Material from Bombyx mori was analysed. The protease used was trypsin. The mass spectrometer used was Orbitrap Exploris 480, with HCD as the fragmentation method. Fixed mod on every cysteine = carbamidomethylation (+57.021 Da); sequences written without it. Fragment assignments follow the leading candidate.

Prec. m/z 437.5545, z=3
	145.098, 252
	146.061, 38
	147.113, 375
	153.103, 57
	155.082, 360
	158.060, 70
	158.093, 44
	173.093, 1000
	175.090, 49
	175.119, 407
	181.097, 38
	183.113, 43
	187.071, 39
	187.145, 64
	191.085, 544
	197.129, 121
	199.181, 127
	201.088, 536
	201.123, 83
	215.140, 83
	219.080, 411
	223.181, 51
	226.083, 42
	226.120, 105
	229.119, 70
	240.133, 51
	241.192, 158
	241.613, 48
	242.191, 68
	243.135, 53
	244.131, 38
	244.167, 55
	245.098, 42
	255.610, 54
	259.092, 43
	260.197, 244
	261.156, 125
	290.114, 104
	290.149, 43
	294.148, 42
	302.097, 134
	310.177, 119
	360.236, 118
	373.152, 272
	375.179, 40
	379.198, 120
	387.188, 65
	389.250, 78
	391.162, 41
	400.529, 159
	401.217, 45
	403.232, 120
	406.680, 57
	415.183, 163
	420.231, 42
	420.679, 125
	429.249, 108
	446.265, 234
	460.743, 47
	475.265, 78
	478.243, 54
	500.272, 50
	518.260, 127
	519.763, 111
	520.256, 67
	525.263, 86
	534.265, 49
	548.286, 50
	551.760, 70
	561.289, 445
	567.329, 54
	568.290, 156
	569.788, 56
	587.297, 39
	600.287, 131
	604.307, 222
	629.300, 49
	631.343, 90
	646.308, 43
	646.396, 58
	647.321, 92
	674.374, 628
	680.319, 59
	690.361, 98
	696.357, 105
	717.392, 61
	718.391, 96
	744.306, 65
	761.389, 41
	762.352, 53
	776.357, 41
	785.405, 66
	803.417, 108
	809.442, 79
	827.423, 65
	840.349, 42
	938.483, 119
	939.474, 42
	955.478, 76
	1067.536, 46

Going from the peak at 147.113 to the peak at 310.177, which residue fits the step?
Gap of 163.064 observed, consistent with residue mass 163.063 for tyrosine (Y).

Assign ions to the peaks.
- y1 +K, 147.113
- y2 +Y, 310.177
- y5 +EKE, 696.357
- y6 +I, 809.442
- y7 +E, 938.483
- y8 +E, 1067.536
- y8++, 534.265
- y9++ +A, 569.788
- b2 +AT, 173.093
- b3 +A, 244.131
- y7-H2O++, 460.743
- y8-H2O++, 525.263
- b2-H2O, 155.082
- b3-H2O, 226.120
- a2, 145.098
- internal EKE, 387.188
- internal EIEK, 500.272

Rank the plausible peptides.
ATAEEIEKEYK [almost certain, 99%]

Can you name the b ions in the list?
b2 and b3.

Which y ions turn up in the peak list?
y1, y2, y5, y6, y7, y8 and y9.

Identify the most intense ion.
m/z 173.093 represents b2, namely the first 2 residues (AT), charge 1+.

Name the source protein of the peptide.
Steroid dehydrogenase (A0A8R2QYZ4), residues 86 to 96; it is shared, with other genes numbering 1.